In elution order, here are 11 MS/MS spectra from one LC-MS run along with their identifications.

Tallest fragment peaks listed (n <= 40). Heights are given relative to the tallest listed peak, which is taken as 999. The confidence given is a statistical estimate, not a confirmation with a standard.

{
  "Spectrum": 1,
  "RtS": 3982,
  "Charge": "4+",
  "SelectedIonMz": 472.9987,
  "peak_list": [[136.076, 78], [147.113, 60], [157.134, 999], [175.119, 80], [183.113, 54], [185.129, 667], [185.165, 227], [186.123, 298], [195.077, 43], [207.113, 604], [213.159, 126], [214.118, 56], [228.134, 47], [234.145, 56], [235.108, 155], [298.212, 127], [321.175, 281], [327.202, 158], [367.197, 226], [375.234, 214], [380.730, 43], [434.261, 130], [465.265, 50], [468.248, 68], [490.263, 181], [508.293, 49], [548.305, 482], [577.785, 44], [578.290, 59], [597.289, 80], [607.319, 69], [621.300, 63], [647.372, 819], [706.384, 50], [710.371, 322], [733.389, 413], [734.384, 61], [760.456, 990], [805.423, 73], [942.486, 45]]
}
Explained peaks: [(175.119, "y1"), (375.234, "y3"), (490.263, "y4"), (508.293, "b4"), (577.785, "y10++"), (578.290, "b10++"), (621.300, "y5"), (734.384, "y6"), (805.423, "y7"), (942.486, "y8")]
Interpretation: KHLEINPDHAIMDSLR
Conf.: high
Mods: none; Calculated mass: 1887.9625 Da; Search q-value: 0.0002
Likely interfering peptide: ALIVNISSK [z=2] - y1 147.113, b2 185.129, y2 234.145, b3 298.212, y3 321.175, y4 434.261, y5 548.305, y6 647.372, y7 760.456

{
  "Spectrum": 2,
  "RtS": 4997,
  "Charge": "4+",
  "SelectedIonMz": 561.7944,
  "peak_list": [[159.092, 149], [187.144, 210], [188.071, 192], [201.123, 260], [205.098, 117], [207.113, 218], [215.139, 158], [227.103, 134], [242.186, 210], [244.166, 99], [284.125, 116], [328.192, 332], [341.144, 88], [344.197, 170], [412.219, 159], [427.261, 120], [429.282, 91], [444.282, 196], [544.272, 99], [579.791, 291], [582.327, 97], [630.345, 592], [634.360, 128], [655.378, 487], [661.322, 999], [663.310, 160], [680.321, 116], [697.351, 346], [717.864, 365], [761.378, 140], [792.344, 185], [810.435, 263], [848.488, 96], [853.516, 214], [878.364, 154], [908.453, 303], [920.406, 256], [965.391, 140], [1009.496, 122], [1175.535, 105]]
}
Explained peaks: [(201.123, "a2"), (242.186, "y2-H2O"), (341.144, "PEN internal"), (444.282, "y4"), (544.272, "y9++"), (579.791, "y10++"), (661.322, "y11++"), (680.321, "b6-NH3"), (697.351, "b6"), (717.864, "y12++"), (810.435, "b7")]
Interpretation: DLKPENLLYANEREDSPLK
Conf.: high
Mods: none; Calculated mass: 2243.1434 Da; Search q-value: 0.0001

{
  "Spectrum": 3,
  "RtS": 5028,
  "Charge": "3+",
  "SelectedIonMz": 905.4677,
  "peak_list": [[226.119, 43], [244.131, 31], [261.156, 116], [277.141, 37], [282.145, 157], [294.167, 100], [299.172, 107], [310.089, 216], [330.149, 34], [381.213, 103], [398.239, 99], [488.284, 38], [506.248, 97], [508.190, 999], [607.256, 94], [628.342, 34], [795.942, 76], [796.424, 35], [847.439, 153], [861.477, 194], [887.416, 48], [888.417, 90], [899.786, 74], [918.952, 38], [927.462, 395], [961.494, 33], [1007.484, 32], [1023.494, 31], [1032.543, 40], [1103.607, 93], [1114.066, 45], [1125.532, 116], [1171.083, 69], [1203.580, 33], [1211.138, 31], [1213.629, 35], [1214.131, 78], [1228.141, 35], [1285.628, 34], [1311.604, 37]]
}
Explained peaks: [(244.131, "y2-NH3"), (261.156, "y2"), (277.141, "b2-NH3"), (294.167, "b2"), (488.284, "y4"), (506.248, "b4"), (796.424, "b13-H2O++"), (847.439, "b7"), (861.477, "y7"), (899.786, "prec-NH3+++"), (918.952, "b15-NH3++"), (927.462, "b15++"), (1032.543, "b17++"), (1114.066, "b18++"), (1125.532, "b9"), (1171.083, "b19++")]
Interpretation: HRPDLIDYDSLRKEDPLYNLNK
Conf.: high
Mods: none; Calculated mass: 2713.3824 Da; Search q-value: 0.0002

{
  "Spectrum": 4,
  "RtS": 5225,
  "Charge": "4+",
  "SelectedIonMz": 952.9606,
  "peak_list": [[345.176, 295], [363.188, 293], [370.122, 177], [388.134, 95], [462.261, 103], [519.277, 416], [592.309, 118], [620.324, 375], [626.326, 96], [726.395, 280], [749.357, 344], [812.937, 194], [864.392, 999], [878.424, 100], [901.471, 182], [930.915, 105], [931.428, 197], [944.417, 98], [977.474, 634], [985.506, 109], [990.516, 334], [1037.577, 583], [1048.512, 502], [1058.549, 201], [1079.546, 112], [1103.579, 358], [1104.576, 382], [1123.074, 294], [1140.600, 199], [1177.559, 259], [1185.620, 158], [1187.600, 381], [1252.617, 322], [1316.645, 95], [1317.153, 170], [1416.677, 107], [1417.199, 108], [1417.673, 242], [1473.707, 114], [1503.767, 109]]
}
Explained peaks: [(345.176, "y3-H2O"), (363.188, "y3"), (370.122, "EEE-H2O internal"), (388.134, "EEE internal"), (462.261, "y4"), (519.277, "y5"), (620.324, "y6"), (726.395, "b7"), (749.357, "y7"), (864.392, "y8"), (977.474, "y9"), (985.506, "b19-NH3++"), (1037.577, "b10"), (1048.512, "y10"), (1058.549, "b20++"), (1123.074, "b21++"), (1177.559, "y11"), (1187.600, "b22++"), (1316.645, "b24++"), (1317.153, "b24++ iso1"), (1416.677, "b26++")]
Interpretation: FKAPNPAPTIPEAKPAVEQEEEEEEAIDETGVESK
Conf.: high
Mods: none; Calculated mass: 3807.8214 Da; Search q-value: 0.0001

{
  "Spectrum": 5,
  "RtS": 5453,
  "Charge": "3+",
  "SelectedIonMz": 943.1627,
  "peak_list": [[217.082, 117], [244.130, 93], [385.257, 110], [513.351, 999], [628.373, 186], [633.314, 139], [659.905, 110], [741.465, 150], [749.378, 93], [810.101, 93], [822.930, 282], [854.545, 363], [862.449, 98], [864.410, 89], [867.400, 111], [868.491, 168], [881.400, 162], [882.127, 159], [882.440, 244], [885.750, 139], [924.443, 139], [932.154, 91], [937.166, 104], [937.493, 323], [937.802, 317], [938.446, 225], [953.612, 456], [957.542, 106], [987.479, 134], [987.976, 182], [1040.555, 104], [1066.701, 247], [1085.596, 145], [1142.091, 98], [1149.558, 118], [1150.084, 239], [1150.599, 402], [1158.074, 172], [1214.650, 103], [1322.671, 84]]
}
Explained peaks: [(217.082, "TD internal"), (244.130, "DK internal"), (513.351, "y4"), (628.373, "y5"), (741.465, "y6"), (749.378, "b7"), (854.545, "y7"), (881.400, "b17++"), (937.166, "prec-H2O+++"), (937.493, "prec-NH3+++"), (953.612, "y8"), (987.479, "b19++"), (987.976, "b19++ iso1"), (1066.701, "y9"), (1149.558, "b22-NH3++"), (1150.084, "y21++"), (1158.074, "b22++")]
Interpretation: ALTDKGYNMVSGGTDNHLVLLDLRPK
Conf.: high
Mods: none; Calculated mass: 2826.4698 Da; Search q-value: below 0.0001

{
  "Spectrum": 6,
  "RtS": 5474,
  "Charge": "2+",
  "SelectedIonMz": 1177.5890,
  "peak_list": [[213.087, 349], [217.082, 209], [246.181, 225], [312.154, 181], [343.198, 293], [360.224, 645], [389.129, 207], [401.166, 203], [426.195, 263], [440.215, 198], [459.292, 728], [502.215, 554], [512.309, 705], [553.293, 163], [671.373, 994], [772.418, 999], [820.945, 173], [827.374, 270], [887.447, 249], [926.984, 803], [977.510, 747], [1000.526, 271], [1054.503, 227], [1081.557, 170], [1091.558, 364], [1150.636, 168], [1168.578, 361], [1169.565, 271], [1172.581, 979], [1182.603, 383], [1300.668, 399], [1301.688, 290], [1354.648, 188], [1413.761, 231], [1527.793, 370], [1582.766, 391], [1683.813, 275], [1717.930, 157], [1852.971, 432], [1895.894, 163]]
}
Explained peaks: [(213.087, "PD internal"), (217.082, "DT internal"), (246.181, "y2"), (312.154, "PDV internal"), (343.198, "y3-NH3"), (360.224, "y3"), (401.166, "b4"), (426.195, "PDVN internal"), (440.215, "PDIN internal"), (459.292, "y4"), (502.215, "b5"), (671.373, "y6"), (772.418, "y7"), (820.945, "y15++"), (827.374, "b8"), (887.447, "y8"), (926.984, "y17++"), (977.510, "y18++"), (1000.526, "y9"), (1054.503, "b10"), (1091.558, "y20++"), (1168.578, "prec-H2O++"), (1172.581, "y11"), (1182.603, "b11"), (1300.668, "y12"), (1354.648, "b13"), (1413.761, "y13"), (1527.793, "y14"), (1582.766, "b15"), (1683.813, "b16"), (1852.971, "y17"), (1895.894, "b18")]
Interpretation: GDIDTPDINLKGDIDTPDVNVK
Conf.: very high
Mods: none; Calculated mass: 2353.1649 Da; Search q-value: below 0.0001

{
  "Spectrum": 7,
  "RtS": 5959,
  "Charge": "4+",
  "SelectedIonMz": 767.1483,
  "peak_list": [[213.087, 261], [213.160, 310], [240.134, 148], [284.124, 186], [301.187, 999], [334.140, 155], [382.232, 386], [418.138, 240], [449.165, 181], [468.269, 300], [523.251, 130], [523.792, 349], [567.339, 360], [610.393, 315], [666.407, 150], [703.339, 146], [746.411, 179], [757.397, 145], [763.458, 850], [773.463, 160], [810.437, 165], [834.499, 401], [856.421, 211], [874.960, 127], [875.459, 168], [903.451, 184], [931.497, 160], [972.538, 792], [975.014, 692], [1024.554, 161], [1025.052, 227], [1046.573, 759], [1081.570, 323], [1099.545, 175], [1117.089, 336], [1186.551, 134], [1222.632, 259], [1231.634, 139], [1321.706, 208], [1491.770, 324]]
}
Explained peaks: [(213.087, "PD internal"), (284.124, "PDA internal"), (334.140, "FGE internal"), (382.232, "y7++"), (449.165, "FGED internal"), (468.269, "y4"), (523.792, "y10++"), (567.339, "y5"), (666.407, "y6"), (763.458, "y7"), (810.437, "y15++"), (834.499, "y8"), (874.960, "y16++"), (875.459, "y16++ iso1"), (931.497, "y17++"), (975.014, "y18++"), (1024.554, "y19++"), (1025.052, "y19++ iso1"), (1046.573, "y10"), (1081.570, "y20++"), (1099.545, "b11-H2O"), (1117.089, "y21++"), (1491.770, "y14")]
Interpretation: SIFGEDALANVSIEKPYGQPDAPVVGHVR
Conf.: very high
Mods: none; Calculated mass: 3064.5618 Da; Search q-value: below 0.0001

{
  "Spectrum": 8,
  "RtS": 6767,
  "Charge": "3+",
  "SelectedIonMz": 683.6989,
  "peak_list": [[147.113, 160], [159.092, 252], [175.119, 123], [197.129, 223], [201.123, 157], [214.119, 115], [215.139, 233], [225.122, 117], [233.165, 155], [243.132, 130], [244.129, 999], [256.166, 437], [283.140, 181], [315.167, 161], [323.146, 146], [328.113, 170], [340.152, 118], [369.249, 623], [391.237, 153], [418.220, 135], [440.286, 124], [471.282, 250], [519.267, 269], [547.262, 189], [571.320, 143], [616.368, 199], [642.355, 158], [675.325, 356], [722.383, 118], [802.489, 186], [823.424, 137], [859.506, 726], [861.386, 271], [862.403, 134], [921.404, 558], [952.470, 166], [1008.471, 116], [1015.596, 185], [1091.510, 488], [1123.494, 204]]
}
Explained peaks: [(147.113, "y1"), (214.119, "GVG internal"), (256.166, "ALA internal"), (283.140, "GQP internal"), (323.146, "b3"), (391.237, "y3"), (471.282, "y10-NH3++"), (519.267, "b5"), (802.489, "y8"), (859.506, "y9"), (921.404, "b9"), (1015.596, "y11"), (1091.510, "b11")]
Interpretation: HGQPVTADDLGVGGALAVLMK
Conf.: high
Mods: none; Calculated mass: 2048.0725 Da; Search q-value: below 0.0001

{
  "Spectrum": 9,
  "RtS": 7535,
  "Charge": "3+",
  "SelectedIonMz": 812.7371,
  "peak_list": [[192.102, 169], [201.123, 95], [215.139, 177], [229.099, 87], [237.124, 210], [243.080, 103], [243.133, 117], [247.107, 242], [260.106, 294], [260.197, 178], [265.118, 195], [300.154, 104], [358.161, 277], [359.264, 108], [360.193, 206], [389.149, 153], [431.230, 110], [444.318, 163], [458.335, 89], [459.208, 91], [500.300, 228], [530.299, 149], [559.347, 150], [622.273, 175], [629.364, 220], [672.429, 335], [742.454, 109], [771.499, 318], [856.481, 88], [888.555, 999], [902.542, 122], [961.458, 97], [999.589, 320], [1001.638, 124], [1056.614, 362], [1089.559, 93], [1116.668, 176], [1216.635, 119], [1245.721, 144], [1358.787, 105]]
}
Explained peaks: [(243.080, "b2-NH3"), (260.106, "b2"), (260.197, "y2"), (300.154, "LDA internal"), (389.149, "b3"), (444.318, "y4"), (500.300, "y9++"), (559.347, "y5"), (672.429, "y6"), (771.499, "y7"), (902.542, "y8"), (999.589, "y9"), (1056.614, "y10"), (1216.635, "y11")]
Interpretation: MQEFKVDLNDC[Carbamidomethyl]GPMVLDALIK
Conf.: very high
Mods: carbamidomethylation on C11; Calculated mass: 2435.1899 Da; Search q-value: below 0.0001
Likely interfering peptide: YTLEDIPYGLVVIK [z=2] - b2 265.118, y3 359.264, y4 458.335, b5 622.273, y8 888.555, y9 1001.638, y10 1116.668, y12 1358.787

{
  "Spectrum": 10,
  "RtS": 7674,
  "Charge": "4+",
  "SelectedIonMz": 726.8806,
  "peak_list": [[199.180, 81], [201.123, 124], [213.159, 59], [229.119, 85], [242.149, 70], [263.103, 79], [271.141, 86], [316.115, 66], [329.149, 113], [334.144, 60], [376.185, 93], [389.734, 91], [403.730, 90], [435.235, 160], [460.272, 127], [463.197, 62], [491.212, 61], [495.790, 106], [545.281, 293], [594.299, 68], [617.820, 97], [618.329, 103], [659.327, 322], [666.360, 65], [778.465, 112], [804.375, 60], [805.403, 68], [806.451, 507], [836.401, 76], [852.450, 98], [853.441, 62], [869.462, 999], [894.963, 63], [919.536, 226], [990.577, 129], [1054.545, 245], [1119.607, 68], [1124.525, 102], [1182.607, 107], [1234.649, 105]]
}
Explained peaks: [(201.123, "ID-CO internal"), (213.159, "VL internal"), (229.119, "ID internal"), (242.149, "IQ internal"), (263.103, "DF internal"), (316.115, "AED internal"), (376.185, "DFL internal"), (403.730, "b8++"), (435.235, "y7++"), (460.272, "b9++"), (491.212, "DFLD internal"), (495.790, "b10++"), (545.281, "y4"), (617.820, "b12++"), (659.327, "y5"), (806.451, "b8"), (853.441, "b16-NH3++"), (869.462, "y7"), (919.536, "b9"), (990.577, "b10"), (1054.545, "y9"), (1119.607, "b11"), (1182.607, "y10"), (1234.649, "b12")]
Interpretation: AIDRGPPVLAEDFLDIQGQPINPWSR
Conf.: high
Mods: none; Calculated mass: 2903.4930 Da; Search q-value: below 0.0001

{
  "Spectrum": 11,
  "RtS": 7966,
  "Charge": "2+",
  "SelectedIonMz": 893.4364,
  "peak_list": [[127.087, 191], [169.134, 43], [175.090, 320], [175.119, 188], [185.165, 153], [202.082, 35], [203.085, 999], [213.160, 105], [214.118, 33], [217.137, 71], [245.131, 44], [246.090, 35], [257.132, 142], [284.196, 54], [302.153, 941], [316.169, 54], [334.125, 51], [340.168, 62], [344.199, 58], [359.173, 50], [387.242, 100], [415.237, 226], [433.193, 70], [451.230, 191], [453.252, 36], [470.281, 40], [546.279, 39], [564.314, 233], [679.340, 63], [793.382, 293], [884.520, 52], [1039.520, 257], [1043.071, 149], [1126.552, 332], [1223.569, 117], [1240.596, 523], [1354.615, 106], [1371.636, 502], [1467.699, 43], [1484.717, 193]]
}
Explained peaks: [(175.090, "a2"), (175.119, "y1"), (185.165, "VI-CO internal"), (202.082, "NS internal"), (203.085, "b2"), (213.160, "VI internal"), (214.118, "VN internal"), (217.137, "IM-CO internal"), (245.131, "IM internal"), (246.090, "MN internal"), (302.153, "b3"), (344.199, "MVI internal"), (359.173, "IMN internal"), (387.242, "a4"), (415.237, "b4"), (451.230, "y3"), (546.279, "b5"), (564.314, "y4"), (679.340, "y5"), (793.382, "y6"), (1039.520, "y8"), (1126.552, "y9"), (1223.569, "y10-NH3"), (1240.596, "y10"), (1354.615, "y11-NH3"), (1371.636, "y11"), (1467.699, "y12-NH3"), (1484.717, "y12")]
Interpretation: AMVIMNSFVNDIFER
Conf.: very high
Mods: none; Calculated mass: 1784.8590 Da; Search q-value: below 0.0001

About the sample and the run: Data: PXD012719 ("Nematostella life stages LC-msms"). The sample was sourced from Nematostella vectensis. The proteins were cleaved with trypsin. Mass spectrometer: Q Exactive. Fragmentation method: HCD.